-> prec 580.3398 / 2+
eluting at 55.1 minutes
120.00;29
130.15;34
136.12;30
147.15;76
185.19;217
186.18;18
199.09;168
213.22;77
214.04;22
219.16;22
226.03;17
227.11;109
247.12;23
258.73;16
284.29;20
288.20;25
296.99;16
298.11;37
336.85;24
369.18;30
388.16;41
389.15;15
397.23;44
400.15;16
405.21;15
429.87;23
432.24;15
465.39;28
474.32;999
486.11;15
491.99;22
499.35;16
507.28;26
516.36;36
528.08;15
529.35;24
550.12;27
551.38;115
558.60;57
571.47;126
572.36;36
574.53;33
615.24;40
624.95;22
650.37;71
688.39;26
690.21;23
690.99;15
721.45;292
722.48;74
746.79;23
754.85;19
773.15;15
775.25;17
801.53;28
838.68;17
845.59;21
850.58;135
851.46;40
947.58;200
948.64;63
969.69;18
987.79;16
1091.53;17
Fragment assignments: 130.15 is y1-NH3, 136.12 is immonium Y, 147.15 is y1, 185.19 is a2, 213.22 is b2, 388.16 is y4, 389.15 is y4 iso1, 474.32 is y9 2+, 551.38 is y5, 571.47 is precursor-H2O 2+, 650.37 is y6, 721.45 is y7, 722.48 is y7 iso1, 850.58 is y8, 851.46 is y8 iso1, 947.58 is y9, 948.64 is y9 iso1
Best match: IVPEAVYAGIK
Confidence: secure
Not ruled out: none in contention
Modified residues: none; Chemical formula: C55H90N12O15; Calculated monoisotopic mass: 1158.6649 Da; Share of listed intensity explained: 66%; Backbone bonds with an ion: 7 of 10; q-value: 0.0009; Observed mass: 1158.665 Da; Residues whose order the peaks leave open: I1-V2, A8-I10

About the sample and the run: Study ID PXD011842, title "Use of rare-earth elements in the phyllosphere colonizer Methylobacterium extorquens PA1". Sample from Methylorubrum extorquens PA1. Conditions of this sample: strain: PA1; material: bacterial cells; setting: in planta (Arabidopsis thaliana phyllosphere). The proteins underwent trypsin digestion. The fragmentation method was HCD, and the measurements were made on Orbitrap Fusion. Fragments were measured at unit resolution, so match them within 0.5 m/z.